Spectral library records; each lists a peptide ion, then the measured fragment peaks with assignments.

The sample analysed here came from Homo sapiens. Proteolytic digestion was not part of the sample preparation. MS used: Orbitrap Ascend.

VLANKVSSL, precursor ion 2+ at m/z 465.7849
[718.41,100] y7
[185.17,65] a2
[184.07,42]
[120.08,41]
[127.09,38]
[498.21,37]
[662.28,35]
[166.09,33]
[413.25,28] int ANKV
[700.39,24]
[647.37,21] y6
[831.50,21] y8
[696.34,19]
[213.16,19] b2
[171.11,17]
[646.32,17]
[155.08,16]
[110.07,14]
[765.38,14]
[661.27,12]
[344.14,12]
[747.37,11]
[448.22,11]
[813.47,11]
[500.28,10]
[931.34,10]
[267.14,10]
[480.20,9]
[587.31,9]
[268.17,9]
[157.13,9]
[292.14,8]
[129.10,8]
[366.12,8]
[533.33,8] y5
[395.24,7]
[136.08,7]
[199.11,7]
[379.20,7]
[195.09,7]
[183.15,6]
[599.29,6]
[318.14,6]
[240.17,6]
[314.18,6] int ANK
[219.13,6] y2
[793.33,6]
[549.27,6]
[531.26,6]
[775.37,5]
[132.10,5] y1
[278.15,5]
[593.30,5]
[226.12,5]
[150.06,5]
[817.46,5]
[628.31,5]
[708.33,5]
[401.16,4]
[348.67,4]
[185.13,4]
[526.33,4] b5
[397.20,4]
[712.43,4] b7
[729.36,4]
[701.33,4]
[296.16,4]
[403.23,4]
[393.21,4]
[664.34,4]
[718.34,4]
[737.38,3]
[126.05,3]
[682.38,3]
[243.15,3]
[799.47,3] b8
[732.35,3]
[746.43,3]
[577.30,3]
[416.25,3] y8++
[406.17,3]
[508.33,3] b5-H2O
[644.27,3]
[311.16,3]
[361.19,3]
[618.36,3]
[159.11,3]
[325.16,3]
[691.32,3]
[728.40,3]
[233.13,3]
[452.21,2]
[683.36,2]
[625.40,2] b6
[427.21,2]
[348.15,2]
[447.72,2]
[235.12,2]
[567.28,2]
[483.26,2]
Match probability: 99%

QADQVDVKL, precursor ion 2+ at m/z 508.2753
[681.37,100]
[997.53,89]
[129.10,66]
[639.27,57] b6-H2O
[219.13,53]
[136.08,52]
[260.20,44] y2
[816.38,40]
[120.08,31]
[359.27,30] y3
[849.46,30]
[367.15,29]
[132.10,28] y1
[738.34,28] b7-H2O
[171.15,27]
[697.26,27]
[796.33,27]
[182.08,26]
[653.38,24]
[166.09,22]
[787.36,21]
[165.05,21]
[426.16,21] b4-NH3
[665.29,19]
[173.13,19]
[359.18,19]
[490.21,18]
[152.06,17]
[334.18,17]
[474.29,16] y4
[573.36,16] y5
[490.25,15]
[229.16,15]
[337.19,15]
[298.10,15] b3-NH3
[110.07,15]
[821.47,14]
[201.12,14]
[141.10,14]
[767.33,13]
[315.13,13] b3
[816.46,13]
[228.17,13]
[244.09,12]
[884.41,12]
[402.10,12]
[442.73,12] b8++
[472.24,12]
[184.07,11]
[916.45,11]
[684.39,11] y6-NH3
[752.32,11]
[349.13,10]
[552.33,10]
[455.14,10]
[187.11,9]
[804.43,9]
[118.12,9]
[566.22,9]
[829.48,9]
[244.13,9]
[1020.75,9]
[246.09,8]
[635.30,8]
[350.15,8]
[851.48,8]
[472.20,8]
[170.09,8]
[297.12,7] b3-H2O
[600.81,7]
[529.21,7]
[784.29,7]
[400.22,7] y7-NH3++
[263.14,6]
[233.12,6]
[298.14,6]
[397.21,6]
[367.18,6]
[226.08,6]
[446.18,6]
[357.21,5]
[155.08,5]
[158.09,5]
[154.10,5]
[266.11,5]
[199.14,5]
[213.09,5]
[200.10,5] b2
[161.10,5]
[150.06,5]
[199.18,5]
[196.08,4]
[110.27,4]
[171.16,4]
[185.17,4]
[112.05,4]
[167.08,3]
Match probability: 99%

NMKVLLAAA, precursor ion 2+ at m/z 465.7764
[770.46,100] b7
[184.07,97]
[699.42,71] b6
[712.40,44]
[161.09,39] y2
[657.38,38]
[143.08,37] y2-H2O
[586.34,32] b5
[525.38,30]
[783.32,27]
[191.09,27]
[687.42,23]
[132.10,23]
[219.13,22]
[858.40,21]
[761.35,19]
[570.32,15]
[212.10,15]
[325.16,13]
[120.08,13]
[339.18,13]
[641.36,13]
[612.35,12]
[115.09,12]
[685.46,11] y7
[728.41,11]
[913.47,11]
[269.16,11]
[473.26,11] b4
[841.50,11] b8
[445.22,10]
[129.10,10]
[454.34,10] int KVLL
[690.31,10]
[141.10,9]
[753.44,9] b7-NH3
[725.44,9]
[218.10,9] a2
[569.31,8] b5-NH3
[666.40,8]
[800.50,8]
[219.08,8]
[770.24,8]
[233.15,7]
[385.73,7] b7++
[671.39,7]
[718.41,7]
[173.13,7]
[931.50,7]
[326.24,7] int VLL
[185.17,6]
[713.27,6]
[497.38,6]
[201.12,6]
[397.28,6] int VLLA
[682.40,6] b6-NH3
[456.23,6] b4-NH3
[544.29,6]
[189.12,6]
[197.16,6]
[833.44,6]
[752.45,6] b7-H2O
[412.29,5]
[374.19,5] b3
[187.14,5]
[448.21,5]
[155.12,5]
[290.12,5]
[356.17,5] b3-H2O
[596.41,5]
[455.24,5] b4-H2O
[348.65,5]
[656.42,5]
[553.31,5]
[742.47,5] a7
[611.35,5]
[608.34,5]
[136.06,4]
[413.16,4]
[456.69,4]
[366.64,4]
[513.28,4]
[110.07,4]
[213.16,4]
[369.25,4] int LLAA
[623.35,4]
[487.27,4]
[385.15,4]
[499.26,4]
[377.16,4]
[118.09,4]
[153.07,4]
[136.08,4]
[434.19,4]
[157.13,4]
[194.12,4]
[694.39,4]
[371.74,4]
[320.63,4]
[185.09,4]
Match probability: 99%

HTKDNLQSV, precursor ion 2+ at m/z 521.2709
[1041.53,100] prec
[1040.68,76]
[281.05,65]
[565.09,61]
[1023.52,60]
[417.04,36]
[837.42,35] b7
[822.39,25]
[149.04,23]
[707.31,23]
[906.44,20] b8-H2O
[205.12,19] y2
[299.06,19]
[909.41,18]
[924.45,17] b8
[601.11,16]
[110.07,15] imm. H
[1006.50,15]
[709.36,14] b6
[820.41,14]
[726.39,14]
[223.06,14]
[692.94,12]
[904.47,11] y8
[757.36,11]
[775.37,11]
[596.29,9]
[809.42,9] a7
[685.02,9]
[692.34,9] b6-NH3
[681.37,9] a6
[890.41,8]
[239.11,8] b2
[819.41,7] b7-H2O
[221.08,7]
[942.47,7]
[691.35,7] b6-H2O
[315.17,7] y3-H2O
[410.21,6] b7-H2O++
[415.04,6]
[578.28,6]
[301.08,6]
[402.19,5]
[803.43,5] y7
[791.42,5]
[445.16,5]
[344.98,4]
[785.35,4]
[159.11,4]
[656.92,4]
[341.02,4]
[593.27,4]
[794.39,4]
[354.16,4]
[407.21,4]
[398.70,4]
[689.30,4]
[361.03,4]
[355.19,3] b6++
[401.70,3]
[333.18,3] y3
[503.26,3]
[445.22,3]
[118.09,3] y1
[227.10,3]
[326.97,3]
[332.18,3]
[495.24,3]
[886.47,3] y8-H2O
[505.11,3]
[219.13,3]
[580.79,3]
[794.34,2]
[346.18,2] b6-H2O++
[325.16,2]
[887.45,2] y8-NH3
[448.73,2]
[135.03,2]
[359.03,2]
[337.67,2]
[314.14,2]
[187.11,2] y2-H2O
[464.29,2]
[881.43,2]
[511.76,2]
[776.33,2]
[464.22,2] b4-H2O
[225.04,2]
[512.32,2]
[595.27,2]
[457.75,2]
[129.10,2]
[700.36,2]
[173.13,2]
[903.45,2]
[796.40,2]
[195.09,2]
[216.10,2]
[198.09,2]
[225.06,2]
Match probability: 99%